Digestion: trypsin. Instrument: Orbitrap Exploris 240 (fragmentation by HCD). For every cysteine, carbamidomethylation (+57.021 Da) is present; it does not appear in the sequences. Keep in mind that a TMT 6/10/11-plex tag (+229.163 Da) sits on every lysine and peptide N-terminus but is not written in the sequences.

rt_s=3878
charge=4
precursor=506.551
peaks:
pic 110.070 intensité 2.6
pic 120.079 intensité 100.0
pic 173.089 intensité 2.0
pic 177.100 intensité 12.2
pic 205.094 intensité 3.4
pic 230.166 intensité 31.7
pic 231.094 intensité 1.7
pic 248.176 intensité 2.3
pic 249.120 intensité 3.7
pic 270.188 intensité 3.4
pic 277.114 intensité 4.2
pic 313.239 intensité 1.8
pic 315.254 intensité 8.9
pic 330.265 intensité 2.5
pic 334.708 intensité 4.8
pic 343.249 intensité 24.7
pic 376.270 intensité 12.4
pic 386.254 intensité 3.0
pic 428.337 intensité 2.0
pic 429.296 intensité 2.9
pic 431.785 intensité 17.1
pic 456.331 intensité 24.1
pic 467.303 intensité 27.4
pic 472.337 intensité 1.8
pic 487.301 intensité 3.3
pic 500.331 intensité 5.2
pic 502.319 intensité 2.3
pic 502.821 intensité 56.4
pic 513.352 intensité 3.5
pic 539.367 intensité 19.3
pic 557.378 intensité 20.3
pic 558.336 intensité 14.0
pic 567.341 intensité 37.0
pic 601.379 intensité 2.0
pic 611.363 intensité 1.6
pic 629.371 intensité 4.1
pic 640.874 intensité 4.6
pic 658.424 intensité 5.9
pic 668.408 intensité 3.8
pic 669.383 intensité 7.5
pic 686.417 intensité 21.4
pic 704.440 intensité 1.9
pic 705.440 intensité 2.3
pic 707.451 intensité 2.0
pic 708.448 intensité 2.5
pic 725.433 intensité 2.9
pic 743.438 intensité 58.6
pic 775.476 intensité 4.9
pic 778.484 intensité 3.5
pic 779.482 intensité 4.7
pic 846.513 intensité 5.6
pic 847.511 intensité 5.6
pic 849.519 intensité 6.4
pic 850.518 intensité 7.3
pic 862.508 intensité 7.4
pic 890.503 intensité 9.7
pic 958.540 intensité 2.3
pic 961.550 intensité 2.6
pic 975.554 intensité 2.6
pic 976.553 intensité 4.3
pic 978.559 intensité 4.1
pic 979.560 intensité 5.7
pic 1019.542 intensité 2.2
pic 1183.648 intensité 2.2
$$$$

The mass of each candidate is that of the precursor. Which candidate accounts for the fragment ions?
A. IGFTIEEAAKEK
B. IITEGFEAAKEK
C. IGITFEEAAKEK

IITEGFEAAKEK, listed as B. Matched b and y ions: 8 for A, 14 for B and 9 for C.

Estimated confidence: 0.99
What each peak is: {"Imm-F": 120.079, "b5+": 743.438, "y5++": 502.821, "y6++": 567.341, "whole tag": 230.166, "y4++": 467.303, "b1+": 343.249, "b2+": 456.331, "b4+": 686.417, "b3+": 557.378, "b3-H2O+": 539.367, "y3++": 431.785, "y6-H2O++": 558.336, "y1+": 376.270, "internal-GF-CO": 177.100, "b6+": 890.503, "a1+": 315.254, "y8++": 669.383, "a6+": 862.508, "a4+": 658.424, "internal-AAK": 500.331, "y7++": 640.874, "internal-FE": 277.114, "internal-EAAK": 629.371, "b4-H2O+": 668.408, "internal-FE-CO": 249.120, "internal-GF": 205.094, "y2-H2O+": 487.301, "internal-AK": 429.296, "b5-H2O+": 725.433, "b7+": 1019.542, "a2+": 428.337, "internal-TE": 231.094}